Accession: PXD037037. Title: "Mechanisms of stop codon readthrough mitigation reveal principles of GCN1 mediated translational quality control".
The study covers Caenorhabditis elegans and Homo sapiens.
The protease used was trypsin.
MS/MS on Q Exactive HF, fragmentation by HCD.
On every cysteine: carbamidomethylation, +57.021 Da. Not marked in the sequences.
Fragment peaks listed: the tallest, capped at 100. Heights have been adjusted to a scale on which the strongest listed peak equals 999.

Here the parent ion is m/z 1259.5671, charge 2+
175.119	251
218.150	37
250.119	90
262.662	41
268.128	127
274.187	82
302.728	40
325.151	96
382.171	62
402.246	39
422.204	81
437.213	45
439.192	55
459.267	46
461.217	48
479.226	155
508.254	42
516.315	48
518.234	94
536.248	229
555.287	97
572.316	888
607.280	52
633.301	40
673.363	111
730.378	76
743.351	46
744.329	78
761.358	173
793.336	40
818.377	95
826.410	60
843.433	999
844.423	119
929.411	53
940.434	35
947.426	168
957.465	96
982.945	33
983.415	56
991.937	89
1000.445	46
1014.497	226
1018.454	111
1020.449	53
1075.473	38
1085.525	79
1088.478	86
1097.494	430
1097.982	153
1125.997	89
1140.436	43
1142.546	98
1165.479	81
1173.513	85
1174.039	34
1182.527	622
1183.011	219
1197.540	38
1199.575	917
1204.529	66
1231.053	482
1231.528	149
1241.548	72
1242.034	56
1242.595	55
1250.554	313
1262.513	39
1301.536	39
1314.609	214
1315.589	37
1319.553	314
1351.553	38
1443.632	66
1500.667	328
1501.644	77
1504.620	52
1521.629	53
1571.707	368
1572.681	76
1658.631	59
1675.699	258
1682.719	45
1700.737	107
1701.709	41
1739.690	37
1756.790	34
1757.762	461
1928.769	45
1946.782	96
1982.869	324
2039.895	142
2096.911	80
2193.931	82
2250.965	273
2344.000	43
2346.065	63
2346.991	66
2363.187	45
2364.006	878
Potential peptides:
* GPP[Oxidation]GPGGPQGEAGEDGGAGNP[Oxidation]GTP[Oxidation]GQVR	strong
Mods: oxidation on P3, oxidation on P21 and oxidation on P24 | Formula: C101H156N34O42 | Theoretical neutral mass: 2517.1116 Da | Error: +3.2 ppm | Backbone bonds with an ion: 27 of 27 | Observed mass: 2517.120 Da | Residues the ladder does not order: none
Peak assignments: y1 at 175.119; b3-H2O at 250.119; b3 at 268.128; y2 at 274.187; b4 at 325.151; internal-P[Oxidation]GPGG at 382.171; y3 at 402.246; b5 at 422.204; internal-PGGPQ at 437.213; y4 at 459.267; b6-H2O at 461.217; b6 at 479.226; a7 at 508.254; b7-H2O at 518.234; b7 at 536.248; y5-NH3 at 555.287; y5 at 572.316; b8 at 633.301; y6 at 673.363; y7 at 730.378; b9-H2O at 743.351; b9-NH3 at 744.329; b9 at 761.358; b10 at 818.377; y8-NH3 at 826.410; y8 at 843.433; b11-H2O at 929.411; y9-NH3 at 940.434; b11 at 947.426; y9 at 957.465; y21-H2O++ at 982.945; y21-NH3++ at 983.415; y21++ at 991.937; b12-H2O at 1000.445; y10 at 1014.497; b12 at 1018.454; y22++ at 1020.449; b13 at 1075.473; y11 at 1085.525; y24-H2O++ at 1088.478; y24++ at 1097.494; y25++ at 1125.997; y12 at 1142.546; y26-H2O++ at 1173.513; y26++ at 1182.527; y13 at 1199.575; b14 at 1204.529; y27++ at 1231.053; prec-H2O++ at 1250.554; b15-H2O at 1301.536; y14 at 1314.609; b15 at 1319.553; y15 at 1443.632; y16 at 1500.667; b18 at 1504.620; y17 at 1571.707; b20 at 1675.699; y18-H2O at 1682.719; y18 at 1700.737; y19 at 1757.762; b23-H2O at 1928.769; b23 at 1946.782; y21 at 1982.869; y22 at 2039.895; y23 at 2096.911; y25 at 2250.965; b27 at 2344.000; y26-H2O at 2346.065; y26-NH3 at 2346.991; y26 at 2364.006